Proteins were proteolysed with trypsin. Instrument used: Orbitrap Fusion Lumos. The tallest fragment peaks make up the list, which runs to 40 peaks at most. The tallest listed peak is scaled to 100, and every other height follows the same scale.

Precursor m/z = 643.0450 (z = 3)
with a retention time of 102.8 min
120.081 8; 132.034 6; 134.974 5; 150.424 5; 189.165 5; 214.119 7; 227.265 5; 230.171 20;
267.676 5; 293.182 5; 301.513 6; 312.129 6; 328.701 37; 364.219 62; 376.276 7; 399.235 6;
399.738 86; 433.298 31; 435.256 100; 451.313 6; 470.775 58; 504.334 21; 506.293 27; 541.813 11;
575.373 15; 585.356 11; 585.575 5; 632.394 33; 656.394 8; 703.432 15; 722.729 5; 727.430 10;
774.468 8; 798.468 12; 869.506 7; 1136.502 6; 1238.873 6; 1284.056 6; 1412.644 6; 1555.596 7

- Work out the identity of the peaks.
  376.276 is y1, 433.298 is y2, 504.334 is y3, 575.373 is y4, 632.394 is y5, 703.432 is y6, 774.468 is y7, 585.356 is b5, 656.394 is b6, 727.430 is b7, 798.468 is b8, 869.506 is b9, 214.119 is internal-AAA, 230.171 is cleaved tag

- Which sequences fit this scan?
  [TMT6plex]-AAAAAAAAAAAAAAAGAAGK[TMT6plex]
Confidence in the match: firm

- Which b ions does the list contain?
  b5, b6, b7, b8 and b9.

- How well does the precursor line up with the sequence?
  Error in ppm: +4.1 (calculated m/z 643.0424).

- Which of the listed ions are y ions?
  y1, y2, y3, y4, y5, y6 and y7.

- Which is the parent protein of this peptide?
  Solute carrier family 12 member 2 (Slc12a2, P55012), residues 90 to 109.